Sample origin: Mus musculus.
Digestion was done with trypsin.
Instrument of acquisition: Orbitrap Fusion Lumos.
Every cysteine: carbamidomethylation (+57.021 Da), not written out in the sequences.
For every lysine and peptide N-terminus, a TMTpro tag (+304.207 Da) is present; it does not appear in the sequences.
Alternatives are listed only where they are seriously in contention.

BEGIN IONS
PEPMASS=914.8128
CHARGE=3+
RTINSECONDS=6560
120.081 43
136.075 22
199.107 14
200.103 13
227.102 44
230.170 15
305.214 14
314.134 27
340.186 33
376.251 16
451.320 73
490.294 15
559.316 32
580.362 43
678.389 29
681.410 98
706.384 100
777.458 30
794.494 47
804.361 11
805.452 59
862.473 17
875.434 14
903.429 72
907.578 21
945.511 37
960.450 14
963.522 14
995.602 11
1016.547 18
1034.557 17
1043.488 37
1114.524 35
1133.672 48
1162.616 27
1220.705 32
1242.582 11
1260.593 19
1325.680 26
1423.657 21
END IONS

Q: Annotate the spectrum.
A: 451.320 y1; 580.362 y2; 681.410 y3; 794.494 y4; 907.578 y5; 1133.672 y7; 1220.705 y8; 376.251 b1; 490.294 b2; 804.361 b4; 903.429 b5; 960.450 b6; 1260.593 b9; 1423.657 b10; 559.316 b3-H3PO4; 706.384 b4-H3PO4; 805.452 b5-H3PO4; 862.473 b6-H3PO4; 963.522 b7-H3PO4; 1043.488 b7-H2O; 1034.557 b8-H3PO4; 1114.524 b8-H2O; 1162.616 b9-H3PO4; 1242.582 b9-H2O; 1325.680 b10-H3PO4; 875.434 a5; 199.107 int(PE-CO); 200.103 int(AQ); 227.102 int(PE); 314.134 int(SPE); 340.186 int(PEL); 120.081 Imm-F; 136.075 Imm-Y; 305.214 whole tag

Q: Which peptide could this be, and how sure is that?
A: {"ANS[Phospho]FVGTAQYVSPELLTEK": "99%"}

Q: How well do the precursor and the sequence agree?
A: The error is -0.3 ppm relative to the theoretical m/z of 914.8131.

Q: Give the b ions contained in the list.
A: b1, b2, b4, b5, b6, b9 and b10.

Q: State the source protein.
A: 3-phosphoinositide-dependent protein kinase 1 (Pdpk1, Q9Z2A0), residues 242 to 260 (other genes whose proteins hold it: 1).